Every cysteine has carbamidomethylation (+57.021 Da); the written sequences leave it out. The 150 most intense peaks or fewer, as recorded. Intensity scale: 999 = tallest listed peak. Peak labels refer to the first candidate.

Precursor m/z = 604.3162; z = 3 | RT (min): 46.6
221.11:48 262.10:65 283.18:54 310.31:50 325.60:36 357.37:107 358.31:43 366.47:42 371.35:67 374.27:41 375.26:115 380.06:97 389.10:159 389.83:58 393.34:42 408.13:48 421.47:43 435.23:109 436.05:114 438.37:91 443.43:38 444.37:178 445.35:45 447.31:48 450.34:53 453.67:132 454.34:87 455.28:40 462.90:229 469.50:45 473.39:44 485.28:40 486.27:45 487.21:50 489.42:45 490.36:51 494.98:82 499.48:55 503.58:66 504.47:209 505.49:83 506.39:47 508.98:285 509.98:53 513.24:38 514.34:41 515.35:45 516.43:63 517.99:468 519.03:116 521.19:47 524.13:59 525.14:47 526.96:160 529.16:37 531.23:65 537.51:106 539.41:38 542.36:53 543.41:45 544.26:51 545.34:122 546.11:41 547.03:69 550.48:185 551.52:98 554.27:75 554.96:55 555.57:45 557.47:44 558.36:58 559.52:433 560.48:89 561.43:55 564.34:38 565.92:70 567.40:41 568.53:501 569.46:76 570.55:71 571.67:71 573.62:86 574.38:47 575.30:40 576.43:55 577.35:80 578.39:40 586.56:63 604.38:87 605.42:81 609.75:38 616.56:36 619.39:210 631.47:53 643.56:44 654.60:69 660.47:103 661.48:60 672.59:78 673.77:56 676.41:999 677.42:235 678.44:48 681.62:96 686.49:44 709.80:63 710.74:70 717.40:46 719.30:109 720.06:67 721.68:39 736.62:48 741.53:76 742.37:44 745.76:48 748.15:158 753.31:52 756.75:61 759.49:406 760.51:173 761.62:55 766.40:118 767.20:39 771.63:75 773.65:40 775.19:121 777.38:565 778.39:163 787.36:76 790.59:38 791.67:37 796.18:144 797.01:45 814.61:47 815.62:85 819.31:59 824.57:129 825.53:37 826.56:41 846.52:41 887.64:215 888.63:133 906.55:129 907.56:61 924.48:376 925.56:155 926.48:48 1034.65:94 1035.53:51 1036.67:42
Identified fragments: 221.11 b2, 375.26 y3, 444.37 b8^2+, 450.34 b4, 462.90 y8^2+, 504.47 y4, 505.49 y4 isotope, 508.98 b9-H2O^2+, 517.99 b9^2+, 526.96 y9^2+, 559.52 b10-H2O^2+, 568.53 b10^2+, 619.39 y5, 660.47 b6, 676.41 y6, 677.42 y6 isotope, 681.62 y12^2+, 759.49 b7, 760.51 b7 isotope, 777.38 y7, 778.39 y7 isotope, 796.18 y14^2+, 824.57 y15^2+, 887.64 b8, 888.63 b8 isotope, 906.55 y8-H2O, 907.56 y8-H2O isotope, 924.48 y8, 925.56 y8 isotope, 1034.65 b9
Top hit: YGTKPLVQFTGDELSR, probability 99%
Matched intensity: 49% | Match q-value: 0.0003 | Protein match: Uncharacterized protein YMR209C (YMR209C, Q03648) | Residues: 394-409 | Taxon: Saccharomyces cerevisiae

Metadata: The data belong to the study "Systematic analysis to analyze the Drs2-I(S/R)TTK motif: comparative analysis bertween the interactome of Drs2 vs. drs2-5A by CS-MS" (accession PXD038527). Organism(s): Saccharomyces cerevisiae. Sample details: material: cells; treatment: DSSO crosslinking 2.5 mM; extract: GFP-Trap pull-down. enzyme=trypsin. The instrument in this experiment was LTQ Orbitrap Velos; ions were fragmented by CID. The fragment scans are low resolution (about ±0.5 m/z).